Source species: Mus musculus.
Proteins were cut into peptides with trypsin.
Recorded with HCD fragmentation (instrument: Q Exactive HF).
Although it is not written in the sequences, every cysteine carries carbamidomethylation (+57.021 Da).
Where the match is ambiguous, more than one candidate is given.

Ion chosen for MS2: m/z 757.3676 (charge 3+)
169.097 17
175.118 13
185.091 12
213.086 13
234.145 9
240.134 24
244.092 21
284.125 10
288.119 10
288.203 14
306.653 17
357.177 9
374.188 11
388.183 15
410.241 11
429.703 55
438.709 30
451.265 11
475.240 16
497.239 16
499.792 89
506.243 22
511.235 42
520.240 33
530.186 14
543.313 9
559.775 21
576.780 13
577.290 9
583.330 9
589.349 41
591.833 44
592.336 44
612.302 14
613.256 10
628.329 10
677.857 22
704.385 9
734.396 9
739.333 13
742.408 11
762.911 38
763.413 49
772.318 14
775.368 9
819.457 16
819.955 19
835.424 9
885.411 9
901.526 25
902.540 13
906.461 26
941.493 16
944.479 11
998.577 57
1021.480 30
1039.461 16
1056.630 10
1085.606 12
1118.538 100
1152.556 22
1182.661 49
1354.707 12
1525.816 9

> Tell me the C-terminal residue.
K (lysine).

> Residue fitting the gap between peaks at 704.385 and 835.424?
Difference 131.039, in line with methionine (M) (residue mass 131.040).

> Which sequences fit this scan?
HSLHHYTYLPDAMDLELSK
Match confidence: confident

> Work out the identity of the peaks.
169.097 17 none
175.118 13 none
185.091 12 none
213.086 13 none
234.145 9 y2
240.134 24 none
244.092 21 none
284.125 10 internal PDA
288.119 10 none
288.203 14 none
306.653 17 b5²⁺
357.177 9 none
374.188 11 none
388.183 15 b6²⁺
410.241 11 none
429.703 55 b7-H2O²⁺
438.709 30 b7²⁺
451.265 11 none
475.240 16 b4
497.239 16 none
499.792 89 none
506.243 22 none
511.235 42 b8-H2O²⁺
520.240 33 b8²⁺
530.186 14 none
543.313 9 none
559.775 21 y10²⁺
576.780 13 b9²⁺
577.290 9 none
583.330 9 none
589.349 41 y5
591.833 44 none
592.336 44 none
612.302 14 b5
613.256 10 none
628.329 10 none
677.857 22 none
704.385 9 y6
734.396 9 none
739.333 13 none
742.408 11 none
762.911 38 none
763.413 49 none
772.318 14 none
775.368 9 b6
819.457 16 none
819.955 19 none
835.424 9 y7
885.411 9 none
901.526 25 none
902.540 13 none
906.461 26 y8
941.493 16 none
944.479 11 none
998.577 57 none
1021.480 30 y9
1039.461 16 b8
1056.630 10 none
1085.606 12 none
1118.538 100 y10
1152.556 22 b9
1182.661 49 none
1354.707 12 none
1525.816 9 none

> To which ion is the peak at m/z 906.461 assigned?
m/z 906.461 represents y8, namely the last 8 residues (AMDLELSK), charge 1+.

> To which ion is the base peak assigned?
m/z 1118.538 corresponds to y10, i.e. the last 10 residues (PDAMDLELSK), charge 1+.